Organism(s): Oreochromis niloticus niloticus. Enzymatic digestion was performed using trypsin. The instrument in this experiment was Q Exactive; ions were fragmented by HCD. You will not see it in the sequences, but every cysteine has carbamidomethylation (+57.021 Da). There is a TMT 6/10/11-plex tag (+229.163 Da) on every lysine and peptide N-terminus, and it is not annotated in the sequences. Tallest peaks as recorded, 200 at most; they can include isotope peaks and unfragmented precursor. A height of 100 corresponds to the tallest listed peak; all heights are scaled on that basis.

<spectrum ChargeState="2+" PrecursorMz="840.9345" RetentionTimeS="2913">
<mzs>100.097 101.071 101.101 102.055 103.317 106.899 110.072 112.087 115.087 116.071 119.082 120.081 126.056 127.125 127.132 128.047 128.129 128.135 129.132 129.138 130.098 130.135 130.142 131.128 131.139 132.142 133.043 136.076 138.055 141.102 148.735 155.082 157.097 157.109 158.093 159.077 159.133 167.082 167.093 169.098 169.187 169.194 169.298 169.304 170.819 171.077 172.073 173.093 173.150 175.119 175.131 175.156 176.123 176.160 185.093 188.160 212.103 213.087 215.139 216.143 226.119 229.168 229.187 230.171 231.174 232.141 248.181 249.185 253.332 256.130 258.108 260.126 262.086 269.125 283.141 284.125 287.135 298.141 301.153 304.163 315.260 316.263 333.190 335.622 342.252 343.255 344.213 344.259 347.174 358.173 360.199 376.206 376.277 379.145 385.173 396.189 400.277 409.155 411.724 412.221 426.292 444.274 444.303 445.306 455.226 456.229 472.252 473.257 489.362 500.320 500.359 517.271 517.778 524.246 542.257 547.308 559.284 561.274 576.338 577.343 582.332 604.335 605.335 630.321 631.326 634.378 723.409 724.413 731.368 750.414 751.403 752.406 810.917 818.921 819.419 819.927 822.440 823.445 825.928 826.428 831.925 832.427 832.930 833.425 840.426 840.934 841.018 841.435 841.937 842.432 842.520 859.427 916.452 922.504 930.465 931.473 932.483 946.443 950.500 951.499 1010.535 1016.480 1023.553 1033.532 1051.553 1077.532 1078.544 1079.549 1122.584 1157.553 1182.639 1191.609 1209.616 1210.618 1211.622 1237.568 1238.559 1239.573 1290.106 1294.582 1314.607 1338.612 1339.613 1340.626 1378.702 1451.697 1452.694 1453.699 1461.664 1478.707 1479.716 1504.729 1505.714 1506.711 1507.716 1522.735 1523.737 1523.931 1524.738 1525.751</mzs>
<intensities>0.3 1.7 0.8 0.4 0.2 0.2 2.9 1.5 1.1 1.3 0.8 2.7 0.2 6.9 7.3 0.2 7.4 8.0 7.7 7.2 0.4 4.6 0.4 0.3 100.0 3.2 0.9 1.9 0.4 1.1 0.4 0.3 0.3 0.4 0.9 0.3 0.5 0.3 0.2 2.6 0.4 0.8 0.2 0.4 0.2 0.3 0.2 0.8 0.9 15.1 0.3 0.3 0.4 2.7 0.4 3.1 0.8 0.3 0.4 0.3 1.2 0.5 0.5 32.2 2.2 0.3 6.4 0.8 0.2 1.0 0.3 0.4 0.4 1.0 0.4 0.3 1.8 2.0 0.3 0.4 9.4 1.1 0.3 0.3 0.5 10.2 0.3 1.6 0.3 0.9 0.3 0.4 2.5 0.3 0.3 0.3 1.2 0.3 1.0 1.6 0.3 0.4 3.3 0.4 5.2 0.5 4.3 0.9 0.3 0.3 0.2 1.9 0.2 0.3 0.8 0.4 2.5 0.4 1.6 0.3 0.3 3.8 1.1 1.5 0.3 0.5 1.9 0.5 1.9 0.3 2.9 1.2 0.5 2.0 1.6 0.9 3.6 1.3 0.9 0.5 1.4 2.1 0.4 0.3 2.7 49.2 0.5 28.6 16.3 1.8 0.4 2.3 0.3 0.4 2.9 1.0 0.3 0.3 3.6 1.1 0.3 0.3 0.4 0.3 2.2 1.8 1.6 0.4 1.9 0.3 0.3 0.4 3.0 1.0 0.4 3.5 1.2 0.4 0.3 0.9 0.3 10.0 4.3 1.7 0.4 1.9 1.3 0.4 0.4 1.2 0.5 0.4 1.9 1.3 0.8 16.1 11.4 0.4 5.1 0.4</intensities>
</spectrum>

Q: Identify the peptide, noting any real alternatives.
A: ITCFAQTASPAER
Confidence in the match: 99%

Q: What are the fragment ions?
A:
m/z 101.071: imm(Q)
m/z 102.055: imm(E)
m/z 112.087: imm(R-NH3)
m/z 120.081: imm(F)
m/z 127.125: reporter ion
m/z 127.132: reporter ion
m/z 128.129: reporter ion
m/z 128.135: reporter ion
m/z 129.132: reporter ion
m/z 129.138: reporter ion
m/z 130.135: reporter ion
m/z 130.142: reporter ion
m/z 131.139: reporter ion
m/z 132.142: reporter ion isotope
m/z 133.043: imm(C(cam))
m/z 141.102: internal PA-CO
m/z 155.082: internal TA-H2O
m/z 157.097: internal SP-CO
m/z 157.109: y1-H2O+
m/z 158.093: y1-NH3+
m/z 159.077: internal AS
m/z 167.082: internal SP-H2O
m/z 169.098: internal PA
m/z 173.093: internal TA
m/z 175.119: y1+
m/z 176.123: y1+ isotope
m/z 185.093: internal SP
m/z 230.171: tag ion
m/z 231.174: tag ion isotope
m/z 256.130: internal ASP
m/z 260.126: internal TAS
m/z 262.086: internal TC
m/z 283.141: internal AQT-H2O
m/z 287.135: y2-NH3+
m/z 298.141: internal PAE
m/z 301.153: internal AQT
m/z 304.163: y2+
m/z 315.260: a1+
m/z 316.263: a1+ isotope
m/z 343.255: b1+
m/z 344.259: b1+ isotope
m/z 347.174: internal FAQ
m/z 358.173: y3-NH3+
m/z 379.145: internal CFA
m/z 385.173: internal SPAE
m/z 409.155: internal TCF
m/z 426.292: b2-H2O+
m/z 444.303: b2+
m/z 445.306: b2+ isotope
m/z 455.226: y4-NH3+
m/z 456.229: y4-NH3+ isotope
m/z 472.252: y4+
m/z 473.257: y4+ isotope
m/z 542.257: y5-NH3+
m/z 559.284: y5+
m/z 576.338: a3+
m/z 577.343: a3+ isotope
m/z 604.335: b3+
m/z 605.335: b3+ isotope
m/z 630.321: y6+
m/z 631.326: y6+ isotope
m/z 723.409: a4+
m/z 724.413: a4+ isotope
m/z 731.368: y7+
m/z 751.403: b4+
m/z 752.406: b4+ isotope
m/z 822.440: b5+
m/z 823.445: b5+ isotope
m/z 831.925: prec-H2O++
m/z 832.427: prec-NH3++
m/z 832.930: prec-NH3++ isotope
m/z 833.425: prec-NH3++ 2nd isotope
m/z 840.934: prec++
m/z 841.435: prec++ isotope
m/z 841.937: prec++ 2nd isotope
m/z 842.432: prec++ 3rd isotope
m/z 859.427: y8+
m/z 922.504: a6+
m/z 930.465: y9+
m/z 931.473: y9+ isotope
m/z 932.483: y9+ 2nd isotope
m/z 950.500: b6+
m/z 951.499: b6+ isotope
m/z 1023.553: a7+
m/z 1033.532: b7-H2O+
m/z 1051.553: b7+
m/z 1077.532: y10+
m/z 1078.544: y10+ isotope
m/z 1079.549: y10+ 2nd isotope
m/z 1122.584: b8+
m/z 1191.609: b9-H2O+
m/z 1209.616: b9+
m/z 1210.618: b9+ isotope
m/z 1211.622: b9+ 2nd isotope
m/z 1237.568: y11+
m/z 1338.612: y12+
m/z 1339.613: y12+ isotope
m/z 1340.626: y12+ 2nd isotope

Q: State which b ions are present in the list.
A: b1, b2, b3, b4, b5, b6, b7, b8 and b9.

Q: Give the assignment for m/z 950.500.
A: That peak, m/z 950.500, is b6+: the first 6 residues (ITCFAQ), charge 1+.

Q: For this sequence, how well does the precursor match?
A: The computed m/z is 840.9325; the error is therefore +2.4 ppm.